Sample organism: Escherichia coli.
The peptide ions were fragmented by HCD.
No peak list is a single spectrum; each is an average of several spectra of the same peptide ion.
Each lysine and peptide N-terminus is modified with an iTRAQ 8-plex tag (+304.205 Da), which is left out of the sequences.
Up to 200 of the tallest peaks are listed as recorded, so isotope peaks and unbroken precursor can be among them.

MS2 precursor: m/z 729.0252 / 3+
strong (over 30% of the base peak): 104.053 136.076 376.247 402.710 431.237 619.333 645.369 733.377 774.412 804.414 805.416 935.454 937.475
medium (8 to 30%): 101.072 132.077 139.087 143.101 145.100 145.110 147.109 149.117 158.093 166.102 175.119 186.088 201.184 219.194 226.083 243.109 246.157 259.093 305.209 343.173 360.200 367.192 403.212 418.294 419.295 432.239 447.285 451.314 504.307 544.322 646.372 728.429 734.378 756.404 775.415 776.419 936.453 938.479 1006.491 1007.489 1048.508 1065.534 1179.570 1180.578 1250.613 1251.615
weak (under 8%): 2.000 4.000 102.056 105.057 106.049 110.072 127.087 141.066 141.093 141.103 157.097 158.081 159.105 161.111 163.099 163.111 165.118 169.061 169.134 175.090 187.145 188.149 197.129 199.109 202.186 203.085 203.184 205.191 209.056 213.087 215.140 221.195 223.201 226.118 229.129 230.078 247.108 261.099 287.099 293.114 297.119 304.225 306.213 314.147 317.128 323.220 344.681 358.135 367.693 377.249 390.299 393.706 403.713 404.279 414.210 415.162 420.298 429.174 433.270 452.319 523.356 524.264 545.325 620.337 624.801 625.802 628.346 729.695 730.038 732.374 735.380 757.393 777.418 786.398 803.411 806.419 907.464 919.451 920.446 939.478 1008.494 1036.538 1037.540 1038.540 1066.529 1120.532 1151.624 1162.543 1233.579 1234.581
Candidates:
* AAGDNAMANQYETLANAR, 99%
Elemental formula: C83[13C]7H145N28[15N]O32S
Theoretical neutral mass: 2184.0536 Da
Cleavages seen: 17 of 17
Organism: Escherichia coli
Residues the ladder does not order: none
Matched peaks:
immonium Q 101.072
immonium E 102.056
immonium M 104.053
immonium M M+1 105.057
immonium Y 136.076
y1-NH3 158.093
internal-AM-CO 175.090
y1 175.119
internal-NA 186.088
internal-TL-CO 187.145
internal-TL-CO M+1 188.149
internal-TL-H2O 197.129
internal-AM 203.085
internal-TL 215.140
y2-NH3 229.129
internal-DN 230.078
internal-NQ 243.109
y2 246.157
internal-GDN 287.099
internal-YE 293.114
tag ion 305.209
tag ion M+1 306.213
internal-ANQ 314.147
internal-NAM 317.128
y3-NH3 343.173
internal-AGDN 358.135
y3 360.200
b1 376.247
b1 M+1 377.249
y4-NH3 414.210
y4 431.237
y4 M+1 432.239
b2 447.285
b3 504.307
y9-H2O++ 524.264
y5 544.322
y5 M+1 545.325
b4 619.333
b4 M+1 620.337
y6-NH3 628.346
y6 645.369
y6 M+1 646.372
b5 733.377
b5 M+1 734.378
b5 M+2 735.380
y7-H2O 756.404
y7-NH3 757.393
y7 774.412
y7 M+1 775.415
a6 776.419
a6 M+1 777.418
b6-H2O 786.398
b6 804.414
b6 M+1 805.416
b6 M+2 806.419
a7 907.464
y8-H2O 919.451
y8-NH3 920.446
b7 935.454
b7 M+1 936.453
y8 937.475
y8 M+1 938.479
y8 M+2 939.478
b8 1006.491
b8 M+1 1007.489
b8 M+2 1008.494
y9-NH3 1048.508
y9 1065.534
y9 M+1 1066.529
b9 1120.532
y10-NH3 1162.543
y10 1179.570
y10 M+1 1180.578
y11-NH3 1233.579
y11-NH3 M+1 1234.581
y11 1250.613
y11 M+1 1251.615